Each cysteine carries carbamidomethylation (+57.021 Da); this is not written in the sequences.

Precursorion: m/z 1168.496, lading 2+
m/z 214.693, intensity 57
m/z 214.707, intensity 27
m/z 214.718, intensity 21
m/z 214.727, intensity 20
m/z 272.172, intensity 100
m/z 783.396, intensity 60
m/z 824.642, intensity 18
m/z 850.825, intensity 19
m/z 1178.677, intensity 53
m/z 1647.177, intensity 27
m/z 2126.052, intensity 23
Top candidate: GSVSDCSDGTSELEEPLGEDPR - 0.60
Peak assignments:
y2	272.172
y7	783.396

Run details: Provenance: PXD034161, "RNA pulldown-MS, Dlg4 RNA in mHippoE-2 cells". In terms of species, the sample is from Mus musculus. Recorded for this sample: strain: mHippoE-2; material: hippocampal cell line lysate; extract: RNA pulldown, streptavidin-agarose, biotin elution. Digestion enzyme: trypsin. The experiment used Q Exactive HF as its mass spectrometer.